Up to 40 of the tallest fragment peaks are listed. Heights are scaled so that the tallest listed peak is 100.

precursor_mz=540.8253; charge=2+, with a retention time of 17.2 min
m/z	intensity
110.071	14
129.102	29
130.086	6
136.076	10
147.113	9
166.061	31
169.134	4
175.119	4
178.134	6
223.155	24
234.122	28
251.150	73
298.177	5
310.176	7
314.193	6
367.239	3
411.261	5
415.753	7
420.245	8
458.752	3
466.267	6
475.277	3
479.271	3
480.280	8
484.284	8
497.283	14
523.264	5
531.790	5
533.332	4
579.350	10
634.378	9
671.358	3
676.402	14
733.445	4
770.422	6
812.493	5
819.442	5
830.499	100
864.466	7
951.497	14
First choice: LHPVTLSVSK
Estimated probability: 99%
Mods: none; Calculated monoisotopic mass: 1079.6339 Da; Bonds covered: 7 of 9; Measured neutral mass: 1079.636 Da
Peaks accounted for: 110.071 Imm-H | 129.102 y1-H2O | 130.086 y1-NH3 | 147.113 y1 | 223.155 a2 | 251.150 b2 | 298.177 internal PVT | 411.261 internal PVTL | 415.753 y8^2 | 420.245 y4 | 475.277 y9-H2O^2 | 484.284 y9^2 | 533.332 y5 | 634.378 y6 | 733.445 y7 | 812.493 y8-H2O | 830.499 y8
Probable co-eluting peptide: KSGMPLGVYK (2+), giving 310.176 y2 | 466.267 y4 | 579.350 y5 | 671.358 b7 | 676.402 y6 | 770.422 b8 | 864.466 y8 | 951.497 y9

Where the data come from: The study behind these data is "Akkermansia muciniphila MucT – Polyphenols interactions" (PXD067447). The sample under study is from Akkermansia muciniphila ATCC BAA-835. Sample details: strain: MucT (ATCC BAA-835); material: cells; medium: basal medium; treatment: vehicle control; time: 12 h. The enzyme used for digestion was trypsin. Which instrument and fragmentation? Orbitrap Exploris 480 and HCD.